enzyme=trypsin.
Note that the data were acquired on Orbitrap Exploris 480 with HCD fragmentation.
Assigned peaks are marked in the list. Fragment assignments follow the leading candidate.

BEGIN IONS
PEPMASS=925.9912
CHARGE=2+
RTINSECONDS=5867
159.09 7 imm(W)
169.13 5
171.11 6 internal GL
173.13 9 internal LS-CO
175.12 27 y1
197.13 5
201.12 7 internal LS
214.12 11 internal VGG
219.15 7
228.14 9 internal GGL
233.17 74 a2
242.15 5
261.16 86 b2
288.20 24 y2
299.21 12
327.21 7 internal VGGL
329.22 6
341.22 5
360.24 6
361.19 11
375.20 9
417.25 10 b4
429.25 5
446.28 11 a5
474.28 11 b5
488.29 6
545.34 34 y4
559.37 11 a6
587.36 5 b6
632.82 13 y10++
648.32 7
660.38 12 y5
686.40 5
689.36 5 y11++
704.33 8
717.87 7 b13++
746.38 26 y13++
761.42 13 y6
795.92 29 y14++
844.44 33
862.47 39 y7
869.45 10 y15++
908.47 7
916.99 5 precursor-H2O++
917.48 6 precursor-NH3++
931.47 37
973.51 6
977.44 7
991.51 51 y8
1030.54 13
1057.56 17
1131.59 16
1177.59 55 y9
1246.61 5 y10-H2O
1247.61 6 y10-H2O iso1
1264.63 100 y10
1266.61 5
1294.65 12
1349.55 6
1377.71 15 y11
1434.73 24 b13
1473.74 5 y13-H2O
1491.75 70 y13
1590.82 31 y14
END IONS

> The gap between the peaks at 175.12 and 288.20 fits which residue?
That is a gap of 113.08, so it matches leucine or isoleucine (L/I) (residue mass 113.08).

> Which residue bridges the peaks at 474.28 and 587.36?
The distance between the peaks is 113.08, which fits the residue mass of leucine or isoleucine (L/I), 113.08.

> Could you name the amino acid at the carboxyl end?
Arginine (R).

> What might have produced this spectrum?
#1 LFVGGLSWETTDKELR (almost certain, 99%)

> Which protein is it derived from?
RRM domain-containing protein (692750, A0A8R2C640), residues 45 to 60; number of other genes with the same peptide: 1.

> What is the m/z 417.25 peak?
The ion observed at m/z 417.25 is b4. It represents the first 4 residues (LFVG), charge 1+.